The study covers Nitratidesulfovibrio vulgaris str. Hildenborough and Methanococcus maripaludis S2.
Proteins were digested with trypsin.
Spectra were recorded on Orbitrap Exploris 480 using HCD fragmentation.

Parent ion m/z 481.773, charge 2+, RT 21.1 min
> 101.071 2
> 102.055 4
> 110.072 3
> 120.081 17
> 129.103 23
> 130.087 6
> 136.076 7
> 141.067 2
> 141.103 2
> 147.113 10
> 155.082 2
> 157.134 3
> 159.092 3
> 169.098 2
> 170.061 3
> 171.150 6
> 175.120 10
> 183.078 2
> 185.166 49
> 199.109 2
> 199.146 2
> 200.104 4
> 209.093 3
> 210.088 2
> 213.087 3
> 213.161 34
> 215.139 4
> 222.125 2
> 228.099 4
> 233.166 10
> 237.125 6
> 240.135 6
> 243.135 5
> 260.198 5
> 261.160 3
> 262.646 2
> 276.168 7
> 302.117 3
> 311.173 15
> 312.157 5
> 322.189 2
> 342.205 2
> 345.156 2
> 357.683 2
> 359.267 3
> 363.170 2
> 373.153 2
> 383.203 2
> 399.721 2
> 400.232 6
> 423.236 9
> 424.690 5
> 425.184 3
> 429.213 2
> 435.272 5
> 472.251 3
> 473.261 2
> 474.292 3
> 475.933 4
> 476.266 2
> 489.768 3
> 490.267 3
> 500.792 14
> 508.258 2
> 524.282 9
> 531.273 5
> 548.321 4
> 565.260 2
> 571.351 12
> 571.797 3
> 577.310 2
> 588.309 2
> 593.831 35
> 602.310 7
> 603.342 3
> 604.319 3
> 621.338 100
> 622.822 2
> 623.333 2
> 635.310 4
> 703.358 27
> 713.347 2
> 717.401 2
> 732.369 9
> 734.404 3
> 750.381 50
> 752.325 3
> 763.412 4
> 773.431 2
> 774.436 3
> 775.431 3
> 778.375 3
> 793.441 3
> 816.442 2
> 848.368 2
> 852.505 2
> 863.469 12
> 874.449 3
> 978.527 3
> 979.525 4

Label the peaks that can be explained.
y1 = 175.120; y2 = 276.168; y3 = 423.236; y4 = 524.282; y4++ = 262.646; y5 = 621.338; y5++ = 311.173; y6 = 750.381; y7 = 863.469; b2 = 213.161; b3 = 342.205; y6-H2O = 732.369; a2 = 185.166; precursor-NH3++ = 473.261; int(PT) = 199.109; int(LE-CO) = 215.139; int(LE) = 243.135; imm(E) = 102.055; imm(F) = 120.081

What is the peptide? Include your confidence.
1) VLEPTFTR (0.99)

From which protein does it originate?
GTP cyclohydrolase 1 type 2 homolog (DVU_1456, Q72C28, Nitratidesulfovibrio vulgaris), residues 123 to 130.